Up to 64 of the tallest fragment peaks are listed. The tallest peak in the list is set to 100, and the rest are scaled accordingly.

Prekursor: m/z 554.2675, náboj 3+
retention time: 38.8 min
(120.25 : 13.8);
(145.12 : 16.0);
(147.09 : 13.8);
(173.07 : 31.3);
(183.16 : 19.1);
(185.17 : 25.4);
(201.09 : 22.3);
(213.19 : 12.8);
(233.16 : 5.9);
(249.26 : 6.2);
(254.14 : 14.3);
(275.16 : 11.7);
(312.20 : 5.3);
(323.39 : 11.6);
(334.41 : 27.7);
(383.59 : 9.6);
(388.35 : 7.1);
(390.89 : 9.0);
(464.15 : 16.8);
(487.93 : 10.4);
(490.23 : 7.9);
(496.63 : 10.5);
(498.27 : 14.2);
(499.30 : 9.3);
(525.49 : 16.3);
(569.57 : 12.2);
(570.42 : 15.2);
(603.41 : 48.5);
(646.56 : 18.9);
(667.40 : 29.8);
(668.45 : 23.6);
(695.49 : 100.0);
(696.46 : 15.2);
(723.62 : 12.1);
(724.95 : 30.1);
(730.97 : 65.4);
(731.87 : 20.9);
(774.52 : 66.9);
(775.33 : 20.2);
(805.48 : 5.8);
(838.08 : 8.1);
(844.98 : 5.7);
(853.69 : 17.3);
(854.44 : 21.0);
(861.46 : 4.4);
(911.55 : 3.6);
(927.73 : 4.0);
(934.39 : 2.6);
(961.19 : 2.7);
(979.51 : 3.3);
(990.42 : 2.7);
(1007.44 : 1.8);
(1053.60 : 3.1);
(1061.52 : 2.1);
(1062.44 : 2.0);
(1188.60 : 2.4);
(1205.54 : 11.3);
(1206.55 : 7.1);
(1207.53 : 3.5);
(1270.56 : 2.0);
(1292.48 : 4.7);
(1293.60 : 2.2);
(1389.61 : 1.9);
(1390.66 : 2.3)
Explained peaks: 147.09 [y1 +K], 464.15 [y3 +WM], 979.51 [y7], 490.23 [y7++], 1205.54 [y9 +PE], 603.41 [y9++], 1292.48 [y10 +S], 646.56 [y10++], 1389.61 [y11 +P], 695.49 [y11++], 730.97 [y12++ +A], 487.93 [y12+++], 774.52 [y13++ +S], 201.09 [b2 +IS], 185.17 [b4++ +AP], 1188.60 [y9-NH3], 183.16 [b2-H2O], 254.14 [b3-H2O], 173.07 [a2], 1206.55 [y9 isotope], 1293.60 [y10 isotope]
Ranked matches:
1) ISAPSPEEKEEWMK, near certain
Mods: none
Chemical formula: C73H113N17O25S
Calculated mass: 1659.7814 Da
Stretches of unproven order: P6-E7, E8-E11, W12-M13

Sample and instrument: Species: Mus musculus. Experimental condition: strain: Swiss; material: brain synaptic membrane fraction; time: postnatal day 15. The peptides come from proteins digested with trypsin. Acquisition details: instrument Orbitrap Fusion, fragmentation HCD. MS2 resolution: low (0.5 m/z tolerance).